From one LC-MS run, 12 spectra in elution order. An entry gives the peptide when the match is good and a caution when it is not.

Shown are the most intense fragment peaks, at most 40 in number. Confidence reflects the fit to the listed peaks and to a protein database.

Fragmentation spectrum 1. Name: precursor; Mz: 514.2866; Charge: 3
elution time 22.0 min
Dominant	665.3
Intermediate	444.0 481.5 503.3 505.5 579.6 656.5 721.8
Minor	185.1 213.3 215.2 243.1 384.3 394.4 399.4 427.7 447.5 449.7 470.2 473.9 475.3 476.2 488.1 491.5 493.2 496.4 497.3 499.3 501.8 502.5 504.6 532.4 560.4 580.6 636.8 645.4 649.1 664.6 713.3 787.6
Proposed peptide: VLGNPKNEELK[+57.0215]SR
Match confidence: 50%
Not ruled out: VLGNPK[+57.0215]NEELKSR 10%; VLGNPKNE[+57.0215]ELKSR 5%; VLGNPKNEE[+57.0215]LKSR 5%; anything else 30%
These differ only in where the modification sits.
Peak assignments under the best match: a2 at 185.1; b2 at 213.3; b4 at 384.3; y11^3 at 444.0; y12^3 or b5 at 481.5; b9^2 at 491.5; y4 at 560.4; y9^2 at 579.6; y11^2 at 665.3; y12^2 at 721.8

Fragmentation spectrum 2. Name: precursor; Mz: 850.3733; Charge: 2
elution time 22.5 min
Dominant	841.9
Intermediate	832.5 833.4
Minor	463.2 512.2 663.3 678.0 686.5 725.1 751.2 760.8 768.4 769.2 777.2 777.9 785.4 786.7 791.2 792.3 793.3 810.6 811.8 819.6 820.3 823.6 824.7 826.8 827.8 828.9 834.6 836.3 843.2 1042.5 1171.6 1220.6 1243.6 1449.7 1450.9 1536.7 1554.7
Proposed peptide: no peptide assigned

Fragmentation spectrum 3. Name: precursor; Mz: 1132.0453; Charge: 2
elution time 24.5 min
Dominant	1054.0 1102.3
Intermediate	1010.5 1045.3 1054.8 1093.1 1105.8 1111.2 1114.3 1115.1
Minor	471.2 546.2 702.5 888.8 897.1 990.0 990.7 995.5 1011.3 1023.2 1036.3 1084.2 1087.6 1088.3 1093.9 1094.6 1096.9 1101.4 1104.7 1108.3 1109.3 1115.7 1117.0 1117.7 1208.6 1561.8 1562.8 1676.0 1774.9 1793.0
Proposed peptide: GARGEP[+15.9949]GPSGLP[+15.9949]GPP[+15.9949]GERGGP[+15.9949]GSR
Match confidence: 30%
Not ruled out: anything else 70%
Peak assignments: y6 at 546.2; y7 at 702.5; y19^2 at 897.1; y21^2 at 990.0; b11 at 995.5; b23^2 at 1045.3; y23-H2O^2 at 1094.6; b17 at 1561.8; b17 isotope at 1562.8; y19 at 1793.0

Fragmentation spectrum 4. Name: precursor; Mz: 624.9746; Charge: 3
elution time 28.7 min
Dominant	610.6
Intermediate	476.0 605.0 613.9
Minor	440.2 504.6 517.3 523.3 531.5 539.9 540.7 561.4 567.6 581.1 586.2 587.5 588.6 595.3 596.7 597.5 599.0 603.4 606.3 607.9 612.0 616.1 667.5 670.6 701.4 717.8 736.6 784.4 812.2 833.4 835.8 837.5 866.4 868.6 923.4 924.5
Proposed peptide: VGP[+15.9949]P[+15.9949]GPSGNAGP[+15.9949]P[+15.9949]GPP[+15.9949]GPVGK
Match confidence: 25%
Not ruled out: VGPP[+15.9949]GP[+15.9949]SGNAGP[+15.9949]P[+15.9949]GPP[+15.9949]GPVGK 5%; anything else 70%
These differ only in where the modification sits.
Peak assignments under the best match: y10^2 at 476.0; y11^2 at 504.6; y12^2 at 539.9; y7 at 667.5; y9 at 837.5; b10 at 866.4; b11 at 923.4; b11 isotope at 924.5

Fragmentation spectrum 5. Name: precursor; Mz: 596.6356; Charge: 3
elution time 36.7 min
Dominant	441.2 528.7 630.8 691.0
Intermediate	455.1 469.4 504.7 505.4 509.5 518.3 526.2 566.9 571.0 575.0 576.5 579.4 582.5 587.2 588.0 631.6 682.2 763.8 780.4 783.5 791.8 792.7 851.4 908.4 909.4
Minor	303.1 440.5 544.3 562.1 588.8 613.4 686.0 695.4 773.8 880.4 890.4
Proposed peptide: TGPP[+15.9949]GPSGIAGPP[+15.9949]GPP[+15.9949]GAAGK
Match confidence: 30%
Not ruled out: anything else 70%
Peak assignments: y10^2 at 441.2; y11^2 at 469.4; y12^2 at 504.7; b14-H2O^2 at 579.4; y7 at 613.4; y16^2 at 682.2; b9 at 780.4; y9 at 783.5; b10 at 851.4; y10 at 880.4; b11-H2O at 890.4; b11 at 908.4; b11 isotope at 909.4

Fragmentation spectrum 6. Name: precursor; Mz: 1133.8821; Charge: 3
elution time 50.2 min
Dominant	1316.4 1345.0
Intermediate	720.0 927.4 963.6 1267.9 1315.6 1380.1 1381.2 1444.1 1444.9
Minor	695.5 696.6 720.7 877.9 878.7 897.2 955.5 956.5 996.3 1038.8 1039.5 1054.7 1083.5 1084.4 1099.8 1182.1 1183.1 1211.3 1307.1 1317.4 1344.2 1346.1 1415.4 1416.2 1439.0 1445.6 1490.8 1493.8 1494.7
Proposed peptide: GNDGAVGAAGPP[+15.9949]GPTGPTGPP[+15.9949]GFP[+15.9949]GAVGAKGEAGPQGAR
Match confidence: 30%
Not ruled out: anything else 70%
Peak assignments: y16^2 at 720.0; y20^2 at 927.4; y21^2 at 955.5; b12-NH3 at 963.6; y23^2 at 1054.7; y26^2 at 1182.1; y29^2 at 1315.6; y30^2 at 1344.2; y31^2 at 1380.1; y32^2 at 1415.4; y33^2 at 1444.1; b18 at 1490.8

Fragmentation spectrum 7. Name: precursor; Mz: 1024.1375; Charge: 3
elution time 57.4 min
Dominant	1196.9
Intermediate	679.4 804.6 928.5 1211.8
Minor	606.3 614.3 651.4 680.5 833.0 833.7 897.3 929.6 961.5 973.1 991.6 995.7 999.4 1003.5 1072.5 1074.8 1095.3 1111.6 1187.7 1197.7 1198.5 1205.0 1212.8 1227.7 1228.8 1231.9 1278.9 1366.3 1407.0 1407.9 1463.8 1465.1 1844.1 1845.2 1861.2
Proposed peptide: GLP[+15.9949]GP[+15.9949]PGAP[+15.9949]GPQGFQGPPGEP[+15.9949]GEP[+15.9949]GGSGPMGPR
Match confidence: 20%
Not ruled out: GLP[+15.9949]GPP[+15.9949]GAPGP[+15.9949]QGFQGPPGEP[+15.9949]GEP[+15.9949]GGSGPMGPR 15%; anything else 65%
These differ only in where the modification sits.
Peak assignments under the best match: b8 at 679.4; b8 isotope at 680.5; y17^2 at 804.6; y18^2 at 833.0; y19^2 at 897.3; y10 at 928.5; y10 isotope at 929.6; b12 at 1074.8; y23^2 at 1111.6; y25-H2O^2 at 1187.7; y25^2 at 1196.9; y13 at 1227.7; y13 isotope at 1228.8; b14 at 1278.9; b15 at 1407.0; b15 isotope at 1407.9; b16 at 1463.8; b20 at 1844.1; b20 isotope at 1845.2

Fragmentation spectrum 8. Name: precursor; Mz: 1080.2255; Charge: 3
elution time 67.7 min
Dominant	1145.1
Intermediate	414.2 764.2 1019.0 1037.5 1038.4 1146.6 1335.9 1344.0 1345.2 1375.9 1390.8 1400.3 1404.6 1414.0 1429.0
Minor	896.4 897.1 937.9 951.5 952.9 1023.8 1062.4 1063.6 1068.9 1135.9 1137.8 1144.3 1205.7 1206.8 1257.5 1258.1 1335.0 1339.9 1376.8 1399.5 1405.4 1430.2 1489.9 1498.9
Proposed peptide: EGPVGLP[+15.9949]GIDGRP[+15.9949]GPIGPAGPRGEAGNIGFP[+15.9949]GPK
Match confidence: 35%
Not ruled out: anything else 65%
Peak assignments: y4 at 414.2; b10 at 951.5; y33^3 at 1037.5; b23^2 at 1068.9; b12-H2O at 1146.6; b29^2 at 1339.9; y28^2 at 1344.0; y29^2 at 1400.3; b30-H2O^2 or b30-NH3^2 at 1404.6; y30^2 at 1429.0

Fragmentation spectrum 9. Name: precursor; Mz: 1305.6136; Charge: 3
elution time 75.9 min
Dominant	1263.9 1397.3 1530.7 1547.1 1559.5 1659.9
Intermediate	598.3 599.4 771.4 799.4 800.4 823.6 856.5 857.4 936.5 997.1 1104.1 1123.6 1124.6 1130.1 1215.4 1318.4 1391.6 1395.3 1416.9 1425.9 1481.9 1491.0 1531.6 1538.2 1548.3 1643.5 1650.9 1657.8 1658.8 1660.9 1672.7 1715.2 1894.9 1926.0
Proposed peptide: GRTGDSGPAGPP[+15.9949]GPP[+15.9949]GPP[+15.9949]GPP[+15.9949]GPPSGGYDFSFLPQPPQEK
Match confidence: 25%
Not ruled out: anything else 75%
Peak assignments: y5 at 598.3; y5 isotope at 599.4; a9 at 771.4; b9 at 799.4; y7 at 823.6; b10 at 856.5; b10 isotope at 857.4; y8 at 936.5; b13 at 1123.6; b31^2 at 1416.9; y29^2 at 1481.9; y30^2 at 1530.7; b33-H2O^2 or b33-NH3^2 at 1538.2; b33^2 at 1547.1; b19 at 1657.8; y35^2 at 1715.2

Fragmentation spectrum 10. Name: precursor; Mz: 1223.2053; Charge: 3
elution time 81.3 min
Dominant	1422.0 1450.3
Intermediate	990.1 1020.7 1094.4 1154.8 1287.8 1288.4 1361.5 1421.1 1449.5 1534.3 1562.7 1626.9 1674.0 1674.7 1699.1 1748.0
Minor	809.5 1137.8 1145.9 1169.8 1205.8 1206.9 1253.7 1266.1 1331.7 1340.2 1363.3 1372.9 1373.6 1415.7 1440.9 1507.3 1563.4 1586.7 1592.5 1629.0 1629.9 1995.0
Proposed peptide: GSQGSQGPAGPP[+15.9949]GPP[+15.9949]GPP[+15.9949]GPP[+15.9949]GVSGGGYDFGFEGDFYR
Match confidence: 30%
Not ruled out: anything else 70%
Peak assignments: b10-H2O at 809.5; y19^2 at 1020.7; b13 at 1094.4; y9 at 1137.8; b29^2 at 1266.1; y25^2 at 1287.8; b16 at 1361.5; y27^2 at 1372.9; y11 at 1415.7; y28^2 at 1421.1; y29^2 at 1449.5; y32^2 at 1562.7; y14 at 1586.7; b35^2 at 1592.5; b23 at 1995.0

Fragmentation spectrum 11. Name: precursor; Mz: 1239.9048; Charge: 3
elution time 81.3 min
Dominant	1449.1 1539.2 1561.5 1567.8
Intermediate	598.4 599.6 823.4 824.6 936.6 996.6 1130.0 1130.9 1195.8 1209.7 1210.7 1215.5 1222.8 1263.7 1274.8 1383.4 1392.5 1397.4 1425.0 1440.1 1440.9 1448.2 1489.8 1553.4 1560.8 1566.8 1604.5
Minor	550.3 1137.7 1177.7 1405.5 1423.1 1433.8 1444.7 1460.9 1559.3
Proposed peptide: TGDSGPAGPPGPPGPPGPPGPPSGGY[+79.9663]DFSFLPQPPQEK
Match confidence: 35%
Not ruled out: TGDSGPAGPPGPPGPPGPPGPPSGGYDFS[+79.9663]FLPQPPQEK 15%; TGDSGPAGPPGPPGPPGPPGPPS[+79.9663]GGYDFSFLPQPPQEK 5%; anything else 45%
These differ only in where the modification sits.
Peak assignments under the best match: y5 at 598.4; y7 at 823.4; y8 at 936.6; b28^2 at 1274.8; b31^2 at 1448.2; y29^2 at 1489.8; b33^2 at 1560.8; y31^2 at 1566.8

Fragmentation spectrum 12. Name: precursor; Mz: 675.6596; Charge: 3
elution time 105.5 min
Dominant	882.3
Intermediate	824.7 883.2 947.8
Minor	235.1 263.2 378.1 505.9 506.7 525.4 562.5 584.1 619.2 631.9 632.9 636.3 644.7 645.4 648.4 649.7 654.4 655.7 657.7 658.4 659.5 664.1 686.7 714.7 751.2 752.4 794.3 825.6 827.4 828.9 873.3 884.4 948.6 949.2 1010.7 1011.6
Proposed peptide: MMDFETFLPMLQH[+57.0215]ISK
Match confidence: 35%
Not ruled out: MMDFETFLPM[+57.0215]LQHISK 35%; anything else 30%
These differ only in where the modification sits.
Peak assignments under the best match: a2 at 235.1; b2 at 263.2; b3 at 378.1; y8^2 at 505.9; y9^2 at 562.5; b5 at 654.4; y11^2 at 686.7; y12^2 at 751.2; y13^2 at 824.7; y14^2 at 882.3; y15^2 at 947.8; y8 at 1010.7; y8 isotope at 1011.6

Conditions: In terms of species, the sample is from Mus musculus. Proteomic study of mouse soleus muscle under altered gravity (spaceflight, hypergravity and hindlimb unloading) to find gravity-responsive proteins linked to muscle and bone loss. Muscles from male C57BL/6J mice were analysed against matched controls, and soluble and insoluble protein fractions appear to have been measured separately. Experimental condition: strain: C57BL/6J; material: soleus muscle; treatment: hypergravity. Cleavage enzyme: trypsin. Spectra from LTQ Orbitrap Elite. The fragment scans are low resolution (about ±0.5 m/z).